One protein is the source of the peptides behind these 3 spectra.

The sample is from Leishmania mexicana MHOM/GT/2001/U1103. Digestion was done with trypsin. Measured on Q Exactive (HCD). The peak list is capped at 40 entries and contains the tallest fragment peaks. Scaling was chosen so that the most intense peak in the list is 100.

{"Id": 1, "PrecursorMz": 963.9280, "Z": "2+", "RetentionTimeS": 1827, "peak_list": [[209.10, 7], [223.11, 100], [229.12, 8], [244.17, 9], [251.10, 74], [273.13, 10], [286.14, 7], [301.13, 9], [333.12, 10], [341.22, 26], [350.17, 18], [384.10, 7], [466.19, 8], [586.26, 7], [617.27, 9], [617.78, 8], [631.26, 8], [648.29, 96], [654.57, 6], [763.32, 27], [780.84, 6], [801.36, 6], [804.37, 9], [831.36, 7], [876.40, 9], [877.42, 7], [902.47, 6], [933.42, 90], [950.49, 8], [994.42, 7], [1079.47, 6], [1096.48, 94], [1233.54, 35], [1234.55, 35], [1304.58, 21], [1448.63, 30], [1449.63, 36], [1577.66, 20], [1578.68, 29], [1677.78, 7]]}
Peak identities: 209.10 [AH internal], 223.11 [a2], 229.12 [VE internal], 251.10 [b2], 273.13 [HY-CO internal], 286.14 [VEG internal], 301.13 [HY internal], 350.17 [b3], 617.27 [y11++], 631.26 [y6-NH3], 648.29 [y6], 763.32 [y7], 780.84 [y15-NH3++], 831.36 [b8], 876.40 [y8], 933.42 [y9], 994.42 [b9], 1079.47 [y10-NH3], 1096.48 [y10], 1233.54 [y11], 1304.58 [y12], 1448.63 [y14], 1449.63 [y14 13C], 1577.66 [y15], 1578.68 [y15 13C]
First choice: SYVEGSAHYGLDC[Carbamidomethyl]QGGAR
ID confidence: 99%
Alternative assignments: none in contention

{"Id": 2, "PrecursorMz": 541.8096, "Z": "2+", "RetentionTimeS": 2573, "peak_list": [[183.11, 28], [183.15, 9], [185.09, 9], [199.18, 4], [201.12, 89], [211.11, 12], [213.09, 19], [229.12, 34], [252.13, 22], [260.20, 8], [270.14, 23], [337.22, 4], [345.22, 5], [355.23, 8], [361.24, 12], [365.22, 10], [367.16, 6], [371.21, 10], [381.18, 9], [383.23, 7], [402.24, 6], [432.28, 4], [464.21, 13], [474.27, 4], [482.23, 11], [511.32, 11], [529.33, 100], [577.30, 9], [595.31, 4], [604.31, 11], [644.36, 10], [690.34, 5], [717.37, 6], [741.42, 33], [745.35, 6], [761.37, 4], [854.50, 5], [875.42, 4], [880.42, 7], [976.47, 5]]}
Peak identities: 185.09 [PD-CO internal], 201.12 [a2], 211.11 [b2-H2O], 213.09 [PD internal], 229.12 [b2], 252.13 [PAT-H2O internal], 260.20 [y2], 270.14 [PAT internal], 361.24 [y3], 371.21 [y7++], 381.18 [PDPA internal], 383.23 [PATI internal], 432.28 [y4], 482.23 [PDPAT internal], 511.32 [y5-H2O], 529.33 [y5], 595.31 [PDPATI internal], 644.36 [y6], 741.42 [y7], 854.50 [y8]
First choice: EVLPDPATIK
ID confidence: 99%
Alternative assignments: none in contention

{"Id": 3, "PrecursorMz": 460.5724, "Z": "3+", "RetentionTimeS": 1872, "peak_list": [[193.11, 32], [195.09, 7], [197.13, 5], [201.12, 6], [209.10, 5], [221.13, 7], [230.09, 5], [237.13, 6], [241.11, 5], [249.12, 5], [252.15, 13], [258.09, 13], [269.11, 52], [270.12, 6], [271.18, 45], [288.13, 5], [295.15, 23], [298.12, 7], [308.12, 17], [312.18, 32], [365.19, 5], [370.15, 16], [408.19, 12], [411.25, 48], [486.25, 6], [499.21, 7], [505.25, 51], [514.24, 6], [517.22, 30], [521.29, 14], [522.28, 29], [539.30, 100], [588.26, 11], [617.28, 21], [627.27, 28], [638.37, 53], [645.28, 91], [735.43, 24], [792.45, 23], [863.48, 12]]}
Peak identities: 197.13 [PV internal], 221.13 [TF-CO internal], 237.13 [VH internal], 241.11 [a2], 249.12 [TF internal], 269.11 [b2], 295.15 [y2-NH3], 312.18 [y2], 365.19 [QVH internal], 370.15 [b3], 411.25 [y3], 499.21 [b4-H2O], 517.22 [b4], 521.29 [y4-H2O], 522.28 [y4-NH3], 539.30 [y4], 588.26 [b5], 617.28 [a6], 627.27 [b6-H2O], 638.37 [y5], 645.28 [b6], 735.43 [y6], 792.45 [y7], 863.48 [y8]
First choice: HMTFAGPVQVHR
ID confidence: 99%
Alternative assignments: none in contention

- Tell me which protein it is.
  Uncharacterized protein (LMXM_33_3040, E9B593).

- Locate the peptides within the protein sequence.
  EVLPDPATIK (16-25), HMTFAGPVQVHR (291-302), SYVEGSAHYGLDCQGGAR (533-550).

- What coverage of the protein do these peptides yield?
  Of 599 residues, they cover 40 (7%).